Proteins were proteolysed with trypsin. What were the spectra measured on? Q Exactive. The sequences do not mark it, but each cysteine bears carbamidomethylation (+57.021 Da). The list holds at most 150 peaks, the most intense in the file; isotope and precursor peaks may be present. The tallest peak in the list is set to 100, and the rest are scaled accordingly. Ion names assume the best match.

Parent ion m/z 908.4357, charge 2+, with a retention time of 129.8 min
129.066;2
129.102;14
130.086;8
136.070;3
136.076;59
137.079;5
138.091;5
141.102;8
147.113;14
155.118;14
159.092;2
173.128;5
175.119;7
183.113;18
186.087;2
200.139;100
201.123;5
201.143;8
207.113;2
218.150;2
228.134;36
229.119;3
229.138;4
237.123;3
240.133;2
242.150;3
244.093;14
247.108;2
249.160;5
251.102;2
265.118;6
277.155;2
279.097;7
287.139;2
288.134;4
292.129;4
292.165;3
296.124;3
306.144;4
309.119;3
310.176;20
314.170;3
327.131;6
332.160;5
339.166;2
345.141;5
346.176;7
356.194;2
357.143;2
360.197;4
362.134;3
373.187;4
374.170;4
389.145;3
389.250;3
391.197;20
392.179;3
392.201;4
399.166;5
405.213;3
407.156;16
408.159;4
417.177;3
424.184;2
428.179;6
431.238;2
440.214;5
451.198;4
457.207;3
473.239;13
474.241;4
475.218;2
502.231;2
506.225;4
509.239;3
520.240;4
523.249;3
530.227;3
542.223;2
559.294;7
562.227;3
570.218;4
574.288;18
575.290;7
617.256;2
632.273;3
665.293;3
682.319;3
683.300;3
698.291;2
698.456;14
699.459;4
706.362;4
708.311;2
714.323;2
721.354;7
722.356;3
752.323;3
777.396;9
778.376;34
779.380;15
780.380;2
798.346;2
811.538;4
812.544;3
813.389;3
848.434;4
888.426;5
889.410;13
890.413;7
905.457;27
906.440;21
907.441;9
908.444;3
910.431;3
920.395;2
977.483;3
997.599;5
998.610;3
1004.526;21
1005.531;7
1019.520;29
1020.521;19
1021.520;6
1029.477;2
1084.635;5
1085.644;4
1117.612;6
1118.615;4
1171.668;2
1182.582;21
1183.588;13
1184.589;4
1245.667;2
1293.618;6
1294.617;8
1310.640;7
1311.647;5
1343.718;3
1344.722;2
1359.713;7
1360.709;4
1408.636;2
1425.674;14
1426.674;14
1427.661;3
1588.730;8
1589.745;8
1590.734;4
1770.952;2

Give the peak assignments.
y_1-H2O (129.102); y_1-NH3 (130.086); immonium Y (136.076); immonium Y 13C (137.079); y_1 (147.113); int. QG (186.087); a_2 (200.139); a_2 13C (201.143); b_2 (228.134); b_2 13C (229.138); int. TY-CO (237.123); int. LQ (242.150); int. DQ (244.093); int. TY-H2O (247.108); int. LY-CO (249.160); int. YD-CO (251.102); int. TY (265.118); int. LY (277.155); int. YD (279.097); int. GFT-H2O (288.134); int. QY (292.129); y_2-H2O (292.165); int. GFT (306.144); y_2 (310.176); int. YY (327.131); b_3-H2O (373.187); b_3-NH3 (374.170); b_3 (391.197); int. LYD (392.179); b_3 13C (392.201); int. QYL (405.213); int. YDQ (407.156); int. YDQ 13C (408.159); int. TYY (428.179); y_3 (473.239); y_3 13C (474.241); b_4 (506.225); int. LYDQ (520.240); int. YDQY (570.218); y_4 (574.288); y_4 13C (575.290); b_5-NH3 (617.256); y_5 (721.354); y_5 13C (722.356); y_6 (778.376); y_6 13C (779.380); y_6 13C2 (780.380); y_7-H2O (888.426); y_7-NH3 (889.410); y_7-NH3 13C (890.413); y_7 (906.440); y_7 13C (907.441); y_7 13C2 (908.444); b_7 (910.431); y_8 (1019.520); y_8 13C (1020.521); y_8 13C2 (1021.520); y_9 (1182.582); y_9 13C (1183.588); y_9 13C2 (1184.589); y_10-NH3 (1293.618); y_10-NH3 13C (1294.617); y_10 (1310.640); y_10 13C (1311.647); y_11-NH3 (1408.636); y_11 (1425.674); y_11 13C (1426.674); y_12 (1588.730); y_12 13C (1589.745)

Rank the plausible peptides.
1. NLYDQYLQGFTYYK (prob. 99%)